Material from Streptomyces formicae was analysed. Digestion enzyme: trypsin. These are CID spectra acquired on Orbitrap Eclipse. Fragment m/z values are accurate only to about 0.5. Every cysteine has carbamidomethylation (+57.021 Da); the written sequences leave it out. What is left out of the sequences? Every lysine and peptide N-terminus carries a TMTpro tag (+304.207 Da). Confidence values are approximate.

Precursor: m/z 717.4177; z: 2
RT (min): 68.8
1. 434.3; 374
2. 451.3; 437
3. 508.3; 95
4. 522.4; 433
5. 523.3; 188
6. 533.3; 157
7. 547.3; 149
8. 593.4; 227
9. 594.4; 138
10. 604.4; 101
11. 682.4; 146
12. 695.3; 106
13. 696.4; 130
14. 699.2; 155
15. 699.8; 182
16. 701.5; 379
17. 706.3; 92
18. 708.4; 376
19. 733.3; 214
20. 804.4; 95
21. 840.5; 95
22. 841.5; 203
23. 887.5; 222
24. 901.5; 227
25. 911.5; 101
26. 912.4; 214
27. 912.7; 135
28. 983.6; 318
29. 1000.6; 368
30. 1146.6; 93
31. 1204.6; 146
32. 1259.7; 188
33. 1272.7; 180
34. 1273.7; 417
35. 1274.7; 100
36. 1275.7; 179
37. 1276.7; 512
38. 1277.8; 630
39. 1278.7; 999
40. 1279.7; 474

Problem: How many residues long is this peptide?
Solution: Residue count: 11.

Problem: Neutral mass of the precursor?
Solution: In daltons, 1432.821, from (m/z − 1.00728) × 2.

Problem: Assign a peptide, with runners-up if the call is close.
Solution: EVAEAGATLLR [0.99]

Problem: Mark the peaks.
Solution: [(434.3, "b(1)"), (451.3, "y(9)(2+)"), (533.3, "b(2)"), (604.4, "b(3)"), (701.5, "y(7)"), (708.4, "prec-18(2+)"), (733.3, "b(4)"), (804.4, "b(5)"), (901.5, "y(9)"), (983.6, "y(10)-17"), (1000.6, "y(10)"), (1146.6, "b(9)"), (1259.7, "b(10)")]

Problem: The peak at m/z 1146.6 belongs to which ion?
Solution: m/z 1146.6 is due to b(9), that is, the first 9 residues (EVAEAGATL), charge 1+.

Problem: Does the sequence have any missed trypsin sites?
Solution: Zero.

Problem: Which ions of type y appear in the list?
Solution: y7, y9 and y10.